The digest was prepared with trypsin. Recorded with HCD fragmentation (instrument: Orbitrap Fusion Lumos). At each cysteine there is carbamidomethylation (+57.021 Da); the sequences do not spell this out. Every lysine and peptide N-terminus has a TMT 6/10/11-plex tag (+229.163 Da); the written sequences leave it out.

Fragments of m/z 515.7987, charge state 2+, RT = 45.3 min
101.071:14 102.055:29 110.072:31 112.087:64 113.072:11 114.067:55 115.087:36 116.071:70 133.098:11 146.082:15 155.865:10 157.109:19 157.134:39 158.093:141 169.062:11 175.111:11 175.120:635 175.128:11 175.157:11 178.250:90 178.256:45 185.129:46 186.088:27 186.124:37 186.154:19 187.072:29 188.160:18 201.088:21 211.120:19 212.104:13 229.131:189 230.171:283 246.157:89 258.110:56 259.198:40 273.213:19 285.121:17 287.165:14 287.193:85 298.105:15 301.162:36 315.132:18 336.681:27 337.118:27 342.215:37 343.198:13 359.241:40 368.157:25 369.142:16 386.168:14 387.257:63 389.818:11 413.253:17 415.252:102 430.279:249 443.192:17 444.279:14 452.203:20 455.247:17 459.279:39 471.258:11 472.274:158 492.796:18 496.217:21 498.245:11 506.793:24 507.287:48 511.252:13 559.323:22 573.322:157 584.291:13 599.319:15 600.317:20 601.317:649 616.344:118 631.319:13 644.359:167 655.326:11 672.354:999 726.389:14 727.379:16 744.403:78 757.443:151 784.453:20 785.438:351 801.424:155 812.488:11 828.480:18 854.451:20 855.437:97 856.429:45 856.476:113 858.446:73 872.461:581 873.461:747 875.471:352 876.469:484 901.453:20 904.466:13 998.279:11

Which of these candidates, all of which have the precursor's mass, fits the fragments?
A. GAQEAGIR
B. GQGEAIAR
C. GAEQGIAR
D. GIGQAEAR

Option: B; peptide: GQGEAIAR. Matched b and y ion counts: 4 for A, 14 for B, 8 for C and 7 for D.

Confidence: 0.99
Fragment assignments: 175.120 = y1 | 246.157 = y2 | 359.241 = y3 | 430.279 = y4 | 559.323 = y5 | 616.344 = y6 | 744.403 = y7 | 287.193 = b1 | 415.252 = b2 | 472.274 = b3 | 601.317 = b4 | 672.354 = b5 | 785.438 = b6 | 856.476 = b7 | 157.109 = y1-H2O | 158.093 = y1-NH3 | 229.131 = y2-NH3 | 342.215 = y3-NH3 | 413.253 = y4-NH3 | 599.319 = y6-NH3 | 726.389 = y7-H2O | 727.379 = y7-NH3 | 455.247 = b3-NH3 | 584.291 = b4-NH3 | 655.326 = b5-NH3 | 259.198 = a1 | 387.257 = a2 | 444.279 = a3 | 573.322 = a4 | 644.359 = a5 | 757.443 = a6 | 828.480 = a7 | 506.793 = p-H2O++ | 507.287 = p-NH3++ | 157.134 = internal-AI-CO | 169.062 = internal-GE-H2O | 185.129 = internal-AI | 186.088 = internal-QG | 187.072 = internal-GE | 201.088 = internal-EA | 258.110 = internal-GEA | 315.132 = internal-QGE | 386.168 = internal-QGEA | 101.071 = imm(Q) | 102.055 = imm(E) | 112.087 = imm(R-NH3) | 230.171 = intact tag